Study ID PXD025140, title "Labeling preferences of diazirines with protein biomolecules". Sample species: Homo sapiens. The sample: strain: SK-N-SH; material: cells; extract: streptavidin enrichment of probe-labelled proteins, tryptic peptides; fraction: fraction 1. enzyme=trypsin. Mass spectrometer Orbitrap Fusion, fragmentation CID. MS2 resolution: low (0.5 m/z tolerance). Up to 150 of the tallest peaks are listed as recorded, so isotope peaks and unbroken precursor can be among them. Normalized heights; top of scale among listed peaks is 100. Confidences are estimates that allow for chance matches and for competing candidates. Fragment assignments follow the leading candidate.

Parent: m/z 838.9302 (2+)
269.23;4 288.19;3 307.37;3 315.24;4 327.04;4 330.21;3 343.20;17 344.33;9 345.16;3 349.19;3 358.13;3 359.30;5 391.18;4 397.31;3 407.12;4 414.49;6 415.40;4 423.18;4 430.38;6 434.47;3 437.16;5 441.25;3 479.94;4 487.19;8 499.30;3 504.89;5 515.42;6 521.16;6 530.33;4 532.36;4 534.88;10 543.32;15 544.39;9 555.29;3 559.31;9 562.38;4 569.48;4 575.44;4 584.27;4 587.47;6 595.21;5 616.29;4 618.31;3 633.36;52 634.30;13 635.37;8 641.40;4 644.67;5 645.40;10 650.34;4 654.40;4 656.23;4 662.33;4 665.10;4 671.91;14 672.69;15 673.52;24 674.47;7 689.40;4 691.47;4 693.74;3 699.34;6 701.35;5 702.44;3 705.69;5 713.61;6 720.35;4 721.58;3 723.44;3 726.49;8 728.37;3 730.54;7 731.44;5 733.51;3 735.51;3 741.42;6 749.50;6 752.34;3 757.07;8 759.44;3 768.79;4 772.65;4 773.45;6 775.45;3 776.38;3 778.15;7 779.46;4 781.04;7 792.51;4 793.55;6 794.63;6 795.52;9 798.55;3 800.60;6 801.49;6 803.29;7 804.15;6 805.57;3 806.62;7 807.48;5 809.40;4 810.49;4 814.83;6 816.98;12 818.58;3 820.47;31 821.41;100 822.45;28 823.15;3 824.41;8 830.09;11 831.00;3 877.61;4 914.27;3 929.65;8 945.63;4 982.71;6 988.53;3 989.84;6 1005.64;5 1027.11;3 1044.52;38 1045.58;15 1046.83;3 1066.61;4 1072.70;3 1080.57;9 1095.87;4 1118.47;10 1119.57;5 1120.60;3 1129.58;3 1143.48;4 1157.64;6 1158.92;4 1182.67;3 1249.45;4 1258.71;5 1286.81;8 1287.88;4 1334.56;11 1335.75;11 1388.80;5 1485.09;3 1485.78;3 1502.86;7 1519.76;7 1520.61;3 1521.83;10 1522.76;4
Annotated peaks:
y3	391.18
y5	633.36
y9	1118.47
y11	1334.56
b1	343.20
b3	559.31
b7	1044.52
b8	1157.64
y5-17	616.29
b4-18	654.40
b11-17	1485.78
a1	315.24
parent-18(2+)	830.09
y5 M+1	634.30
b7 M+1	1045.58
y9 M+1	1119.57
y11 M+1	1335.75
Best hit: (tmt)-ISELQEDLESER
Confidence in the match: 99%
Alternatives: n/a
PTMs: a TMT 6/10/11-plex tag on the N-terminus
Elemental formula: C67[13C]4H118N17[15N]O28
Precursor mass error: -0.5 ppm
Bonds covered: 5 of 11
Protein match: Myosin-9 (MYH9, P35579)
Taxon: Homo sapiens
Peptide ends: one end was not made by the enzyme
Residues whose order the peaks leave open: S2-E3, L4-D7, S10-R12